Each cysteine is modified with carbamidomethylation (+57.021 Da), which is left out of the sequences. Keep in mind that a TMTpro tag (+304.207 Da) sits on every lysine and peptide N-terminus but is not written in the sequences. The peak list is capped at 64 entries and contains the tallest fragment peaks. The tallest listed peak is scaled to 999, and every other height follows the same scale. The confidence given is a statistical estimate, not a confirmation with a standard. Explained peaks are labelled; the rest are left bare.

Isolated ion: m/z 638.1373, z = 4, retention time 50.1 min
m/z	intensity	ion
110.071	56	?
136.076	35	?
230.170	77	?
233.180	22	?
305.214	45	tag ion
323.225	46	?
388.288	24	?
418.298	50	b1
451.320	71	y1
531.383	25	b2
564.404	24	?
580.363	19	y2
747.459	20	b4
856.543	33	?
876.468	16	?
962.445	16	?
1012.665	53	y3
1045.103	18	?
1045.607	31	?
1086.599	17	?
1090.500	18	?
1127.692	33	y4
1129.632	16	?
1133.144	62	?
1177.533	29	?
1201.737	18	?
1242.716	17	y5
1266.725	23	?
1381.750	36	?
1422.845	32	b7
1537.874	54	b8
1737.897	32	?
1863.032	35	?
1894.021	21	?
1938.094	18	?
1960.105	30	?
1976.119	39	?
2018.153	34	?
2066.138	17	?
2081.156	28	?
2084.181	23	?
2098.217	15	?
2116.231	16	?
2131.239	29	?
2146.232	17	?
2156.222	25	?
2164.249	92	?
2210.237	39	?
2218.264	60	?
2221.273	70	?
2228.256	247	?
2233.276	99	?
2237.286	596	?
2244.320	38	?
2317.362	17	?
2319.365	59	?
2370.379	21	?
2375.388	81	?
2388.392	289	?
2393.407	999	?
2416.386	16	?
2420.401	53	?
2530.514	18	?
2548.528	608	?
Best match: LISEQKDDKEK 0.90
PTMs: only the fixed ones | Formula: C88[13C]28H197N19[15N]8O34 | Cleavages seen: 8 of 10 | Organism: Rattus norvegicus | Order taken from the database: S3-E4, Q5-K6

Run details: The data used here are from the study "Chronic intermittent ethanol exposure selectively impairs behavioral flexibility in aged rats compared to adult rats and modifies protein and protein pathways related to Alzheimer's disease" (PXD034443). Source species: Rattus norvegicus. Experimental condition: material: hippocampus; time: young adult (8 weeks old at start); tmt mix: ethanol gavage and water gavage rats; fraction: 9. The proteins were cleaved with trypsin. Acquisition instrument: Q Exactive HF.